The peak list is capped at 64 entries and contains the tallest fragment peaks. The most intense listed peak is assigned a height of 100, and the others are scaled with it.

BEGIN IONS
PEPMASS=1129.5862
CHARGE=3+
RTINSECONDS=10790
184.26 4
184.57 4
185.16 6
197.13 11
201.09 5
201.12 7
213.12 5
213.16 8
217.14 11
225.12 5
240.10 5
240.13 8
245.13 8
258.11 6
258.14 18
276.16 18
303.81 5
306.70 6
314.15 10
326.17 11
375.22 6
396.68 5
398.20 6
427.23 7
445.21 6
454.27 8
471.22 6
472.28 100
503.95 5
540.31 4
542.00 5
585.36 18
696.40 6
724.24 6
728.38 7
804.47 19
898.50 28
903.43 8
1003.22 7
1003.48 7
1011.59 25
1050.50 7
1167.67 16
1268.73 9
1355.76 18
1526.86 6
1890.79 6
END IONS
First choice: LMAESTAQAFDLNAGEVLVASTGVIGQQLPVEK
Match confidence: fairly confident
PTMs: none
Cleavages seen: 13 of 32
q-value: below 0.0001
Protein match: Arginine biosynthesis bifunctional protein ArgJ (argJ, P59611)
Organism: Chlorobaculum tepidum
Observed mass: 3385.737 Da
Annotated peaks:
int. VL-CO	185.16
int. PV	197.13
int. AE	201.09
int. VL	213.16
a2+	217.14
int. AGE-H2O	240.10
b2+	245.13
int. AGE	258.11
y2-H2O+	258.14
y2+	276.16
int. GQQ	314.15
int. PVE	326.17
y3+	375.22
int. IGQQ	427.23
b4+	445.21
y4-H2O+	454.27
y4+	472.28
y5+	585.36
y6-NH3+	696.40
y8+	898.50
b9+	903.43
y9+	1011.59
b10+	1050.50
y11+	1167.67
y12+	1268.73
y13+	1355.76

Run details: The analysed material came from Chlorobaculum tepidum TLS. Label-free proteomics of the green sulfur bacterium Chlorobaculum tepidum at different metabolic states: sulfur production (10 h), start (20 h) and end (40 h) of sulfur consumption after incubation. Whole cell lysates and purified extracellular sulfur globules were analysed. Recorded for this sample: material: whole cell lysate; time: 40 hours post incubation. Proteins were proteolysed with trypsin. Precursors were fragmented using HCD.